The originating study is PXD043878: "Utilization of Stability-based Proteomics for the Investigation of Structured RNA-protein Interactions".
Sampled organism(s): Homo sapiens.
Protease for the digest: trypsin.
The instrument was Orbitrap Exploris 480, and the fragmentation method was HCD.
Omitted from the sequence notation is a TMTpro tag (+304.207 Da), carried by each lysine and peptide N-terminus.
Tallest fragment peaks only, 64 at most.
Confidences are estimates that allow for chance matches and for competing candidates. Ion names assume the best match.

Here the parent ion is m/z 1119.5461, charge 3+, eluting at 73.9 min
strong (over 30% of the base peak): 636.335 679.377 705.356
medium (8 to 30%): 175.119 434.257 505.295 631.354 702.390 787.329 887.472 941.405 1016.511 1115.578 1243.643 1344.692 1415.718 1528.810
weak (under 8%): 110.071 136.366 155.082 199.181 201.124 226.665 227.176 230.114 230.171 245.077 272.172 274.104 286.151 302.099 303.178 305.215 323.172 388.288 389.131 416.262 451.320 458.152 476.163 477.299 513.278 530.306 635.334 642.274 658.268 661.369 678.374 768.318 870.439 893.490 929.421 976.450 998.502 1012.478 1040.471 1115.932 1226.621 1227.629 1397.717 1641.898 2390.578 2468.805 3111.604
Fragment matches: 175.119 (y(1)+), 303.178 (y(2)+), 416.262 (y(3)+), 530.306 (y(4)+), 631.354 (y(5)+), 702.390 (y(6)+), 887.472 (y(8)+), 1016.511 (y(9)+), 1115.578 (y(10)+), 1243.643 (y(11)+), 1344.692 (y(12)+), 1415.718 (y(13)+), 1528.810 (y(14)+), 1641.898 (y(15)+), 434.257 (b(1)+), 505.295 (b(2)+), 636.335 (b(3)+), 787.329 (b(4)+), 941.405 (b(6)+), 1040.471 (b(7)+), 286.151 (y(2)-NH3+), 513.278 (y(4)-NH3+), 870.439 (y(8)-NH3+), 998.502 (y(9)-H2O+), 1226.621 (y(11)-NH3+), 1397.717 (y(13)-H2O+), 477.299 (a(2)+), 1012.478 (a(7)+), 155.082 (int PG), 199.181 (int LL-CO), 201.124 (int SL), 227.176 (int LL), 230.114 (int TQ), 245.077 (int ED), 274.104 (int SGE), 302.099 (int GED), 389.131 (int SGED), 305.215 (cleaved tag), 1227.629 (y(11)-NH3+ M+1)
Likeliest peptide: EAMC[Trioxidation]PGVSGEDSSLLLATQVEGQATNLQR - 90%
Mods: trioxidation on C4
Precursor mass error: -0.9 ppm
Explained intensity: 62%
Bonds covered: 20 of 28
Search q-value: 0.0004
Taxon: Homo sapiens
Observed mass: 3355.616 Da